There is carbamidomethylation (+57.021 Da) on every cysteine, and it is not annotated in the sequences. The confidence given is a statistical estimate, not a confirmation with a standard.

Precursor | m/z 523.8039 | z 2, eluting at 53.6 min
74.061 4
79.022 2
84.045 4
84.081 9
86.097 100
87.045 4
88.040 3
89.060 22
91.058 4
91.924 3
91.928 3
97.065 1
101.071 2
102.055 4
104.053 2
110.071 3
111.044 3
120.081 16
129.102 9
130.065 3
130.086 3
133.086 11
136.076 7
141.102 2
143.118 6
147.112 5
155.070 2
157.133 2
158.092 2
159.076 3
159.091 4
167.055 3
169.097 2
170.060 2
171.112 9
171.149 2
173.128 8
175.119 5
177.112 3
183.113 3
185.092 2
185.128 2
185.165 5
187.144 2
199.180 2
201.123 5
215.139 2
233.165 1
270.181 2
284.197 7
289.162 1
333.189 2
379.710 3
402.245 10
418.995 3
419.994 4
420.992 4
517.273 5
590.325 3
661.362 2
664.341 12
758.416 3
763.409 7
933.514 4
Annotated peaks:
y1	175.119
y3	289.162
y4	402.245
y5	517.273
y6	664.341
y7	763.409
y9	933.514
b2	171.112
b3	284.197
y1-NH3	158.092
a2	143.118
internal-GLV	270.181
imm. L/I	86.097
imm. D	88.040
imm. F	120.081
Rank 1: IGLVFDIGGR
Match probability: 99%
Elemental formula: C48H79N13O13
Calculated monoisotopic mass: 1045.5920 Da
Error: +1.2 ppm
Share of listed intensity explained: 50%
Cleavages seen: 8 of 9
Taxon: Coprothermobacter proteolyticus
Order not shown by the fragments: none

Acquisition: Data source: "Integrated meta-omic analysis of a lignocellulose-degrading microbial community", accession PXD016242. The sample: organism: SEM1b microbial consortium (Ruminiclostridium thermocellum, Coprothermobacter proteolyticus, Methanothermobacter thermautotrophicus and others); material: cells from culture; medium: spruce cellulose medium; time: 13 h. Proteolysis: trypsin. Precursors were fragmented using HCD; instrument: Q Exactive.